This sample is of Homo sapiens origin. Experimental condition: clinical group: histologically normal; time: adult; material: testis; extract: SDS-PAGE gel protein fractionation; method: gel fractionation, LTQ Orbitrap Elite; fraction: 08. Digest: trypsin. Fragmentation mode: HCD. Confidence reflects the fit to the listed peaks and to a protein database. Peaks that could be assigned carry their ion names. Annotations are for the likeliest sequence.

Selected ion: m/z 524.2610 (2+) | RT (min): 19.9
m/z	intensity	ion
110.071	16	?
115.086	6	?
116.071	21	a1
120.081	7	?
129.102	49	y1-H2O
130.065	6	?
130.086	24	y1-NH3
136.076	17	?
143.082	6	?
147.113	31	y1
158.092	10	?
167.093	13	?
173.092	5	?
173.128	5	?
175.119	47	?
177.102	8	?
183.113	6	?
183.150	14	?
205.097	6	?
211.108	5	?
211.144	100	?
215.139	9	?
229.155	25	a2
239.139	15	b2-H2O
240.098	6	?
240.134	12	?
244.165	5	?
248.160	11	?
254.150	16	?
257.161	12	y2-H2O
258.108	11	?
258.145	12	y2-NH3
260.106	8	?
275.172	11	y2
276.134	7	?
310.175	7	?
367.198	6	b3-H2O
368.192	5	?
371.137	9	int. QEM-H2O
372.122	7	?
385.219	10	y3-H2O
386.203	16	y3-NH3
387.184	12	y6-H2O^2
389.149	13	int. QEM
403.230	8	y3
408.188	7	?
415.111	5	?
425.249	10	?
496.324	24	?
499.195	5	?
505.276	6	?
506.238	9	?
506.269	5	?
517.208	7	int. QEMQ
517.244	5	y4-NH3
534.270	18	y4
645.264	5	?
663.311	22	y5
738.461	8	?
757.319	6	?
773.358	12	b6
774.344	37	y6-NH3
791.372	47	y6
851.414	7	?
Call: (+42.01)-TIQEMQQK, 99%
Calculated mass: 1046.5066 Da
Precursor error: +0.8 ppm
Bond coverage: 6 of 7
Species: Homo sapiens
Measured neutral mass: 1046.507 Da